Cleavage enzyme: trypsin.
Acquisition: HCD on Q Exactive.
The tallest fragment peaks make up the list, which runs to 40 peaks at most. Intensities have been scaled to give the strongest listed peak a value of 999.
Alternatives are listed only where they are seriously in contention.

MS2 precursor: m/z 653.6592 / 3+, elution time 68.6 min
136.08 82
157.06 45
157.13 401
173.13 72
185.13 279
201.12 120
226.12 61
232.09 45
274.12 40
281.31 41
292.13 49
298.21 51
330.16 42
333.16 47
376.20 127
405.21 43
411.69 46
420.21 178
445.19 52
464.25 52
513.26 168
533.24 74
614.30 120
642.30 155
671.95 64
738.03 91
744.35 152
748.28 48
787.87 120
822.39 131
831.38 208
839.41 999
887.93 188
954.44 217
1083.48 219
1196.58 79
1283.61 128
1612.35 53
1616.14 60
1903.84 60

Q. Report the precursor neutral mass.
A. 1957.956 Da, the result of (m/z minus 1.00728) times 3.

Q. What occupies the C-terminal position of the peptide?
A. Residue: arginine (R).

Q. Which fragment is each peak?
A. y3 +SNR = 376.20, y4 +H = 513.26, y5 +T = 614.30, y7 +PQ = 839.41, y7++ = 420.21, y8 +D = 954.44, y9 +E = 1083.48, y10 +L = 1196.58, y11 +S = 1283.61, y11++ = 642.30, y13++ +GF = 744.35, y14++ +S = 787.87, y15++ +S = 831.38, y16++ +L = 887.93, b2 +AL = 185.13, b3 +L = 298.21, y7-NH3 = 822.39, y7-NH3++ = 411.69, y9-H2O++ = 533.24, a2 = 157.13, int LS-CO = 173.13, int LS = 201.12, int PQ = 226.12, int SSG = 232.09, int SGF-H2O = 274.12, int SGF = 292.13, int SLED = 445.19

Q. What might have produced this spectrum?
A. ALLSSGFSLEDPQTHSNR (99%)

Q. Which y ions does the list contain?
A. y3, y4, y5, y7, y8, y9, y10, y11, y13, y14, y15 and y16.

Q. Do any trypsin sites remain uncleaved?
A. Missed cleavages: none.

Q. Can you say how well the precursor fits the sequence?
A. Calculated m/z: 653.6571; error: +3.3 ppm.